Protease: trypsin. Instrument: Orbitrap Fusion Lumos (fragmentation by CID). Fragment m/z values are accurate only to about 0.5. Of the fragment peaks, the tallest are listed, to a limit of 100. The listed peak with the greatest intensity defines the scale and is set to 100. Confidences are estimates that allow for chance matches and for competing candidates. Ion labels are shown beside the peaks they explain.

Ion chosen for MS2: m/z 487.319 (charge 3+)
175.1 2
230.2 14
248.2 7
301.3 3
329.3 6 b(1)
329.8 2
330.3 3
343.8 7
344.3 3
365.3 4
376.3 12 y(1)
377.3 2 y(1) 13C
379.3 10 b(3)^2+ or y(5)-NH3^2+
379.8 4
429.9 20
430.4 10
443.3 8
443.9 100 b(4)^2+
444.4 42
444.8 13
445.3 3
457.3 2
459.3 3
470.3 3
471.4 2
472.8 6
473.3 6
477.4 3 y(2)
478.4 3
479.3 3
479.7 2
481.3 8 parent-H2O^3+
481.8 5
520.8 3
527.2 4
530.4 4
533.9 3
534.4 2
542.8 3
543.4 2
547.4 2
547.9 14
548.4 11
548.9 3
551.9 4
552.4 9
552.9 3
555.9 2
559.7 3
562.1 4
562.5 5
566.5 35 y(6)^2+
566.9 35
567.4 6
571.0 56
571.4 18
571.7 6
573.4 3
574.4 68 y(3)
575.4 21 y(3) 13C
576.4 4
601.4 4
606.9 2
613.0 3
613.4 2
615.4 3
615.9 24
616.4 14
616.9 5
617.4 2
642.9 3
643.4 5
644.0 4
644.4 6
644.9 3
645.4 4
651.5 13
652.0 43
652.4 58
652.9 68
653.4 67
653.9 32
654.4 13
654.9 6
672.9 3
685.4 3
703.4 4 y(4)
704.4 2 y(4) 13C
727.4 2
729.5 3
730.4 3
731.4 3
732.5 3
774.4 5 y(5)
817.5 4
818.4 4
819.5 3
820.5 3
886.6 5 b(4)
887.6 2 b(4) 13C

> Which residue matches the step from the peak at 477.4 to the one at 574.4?
That is a gap of 97.0, so it matches proline (P) (residue mass 97.1).

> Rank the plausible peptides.
* [TMT6plex]-VK[TMT6plex]AEPTK[TMT6plex] (very strong)

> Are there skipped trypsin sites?
Missed sites: 1, after K2.